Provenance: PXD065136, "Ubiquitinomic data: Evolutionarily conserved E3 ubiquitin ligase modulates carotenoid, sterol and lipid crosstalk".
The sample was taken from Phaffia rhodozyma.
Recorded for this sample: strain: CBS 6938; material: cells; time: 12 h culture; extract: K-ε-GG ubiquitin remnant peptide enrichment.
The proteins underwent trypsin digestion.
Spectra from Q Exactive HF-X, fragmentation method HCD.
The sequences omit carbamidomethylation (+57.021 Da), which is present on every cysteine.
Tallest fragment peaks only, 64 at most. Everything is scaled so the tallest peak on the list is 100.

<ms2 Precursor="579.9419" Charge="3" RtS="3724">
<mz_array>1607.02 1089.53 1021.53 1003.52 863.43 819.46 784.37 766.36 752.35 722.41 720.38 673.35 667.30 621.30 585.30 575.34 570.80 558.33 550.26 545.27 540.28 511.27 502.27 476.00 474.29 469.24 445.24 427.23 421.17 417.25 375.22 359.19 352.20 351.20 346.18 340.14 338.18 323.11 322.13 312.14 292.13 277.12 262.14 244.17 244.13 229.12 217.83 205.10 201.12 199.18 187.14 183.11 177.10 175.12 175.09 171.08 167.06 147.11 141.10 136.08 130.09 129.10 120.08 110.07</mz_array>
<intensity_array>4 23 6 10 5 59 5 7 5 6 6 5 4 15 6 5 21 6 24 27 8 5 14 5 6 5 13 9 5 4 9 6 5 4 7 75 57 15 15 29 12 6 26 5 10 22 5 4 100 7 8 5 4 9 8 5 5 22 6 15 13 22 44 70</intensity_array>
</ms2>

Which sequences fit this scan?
{"DLSGFEPEK[GG]APDYR": 0.99}

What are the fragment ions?
F immonium = 120.08 | Y immonium = 136.08 | y1 = 175.12 | a2 = 201.12 | b2 = 229.12 | internal SGF = 292.13 | y2 = 338.18 | internal SGFE = 421.17 | internal PEK[GG] = 469.24 | internal PEK[GG]A = 540.28 | y8^2+ = 545.27 | y4 = 550.26 | y5 = 621.30 | internal PEK[GG]APD = 752.35 | y6 = 863.43 | y8 = 1089.53

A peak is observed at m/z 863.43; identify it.
At m/z 863.43: y6, corresponding to the last 6 residues (KAPDYR), charge 1+.

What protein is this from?
Cytosolic sorting protein GGA2/TOM1 (A0A0F7SG43), residues 215 to 228.

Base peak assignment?
m/z 201.12 is identified as a2, representing the first 2 residues (DL), charge 1+, minus CO.

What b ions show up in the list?
b2.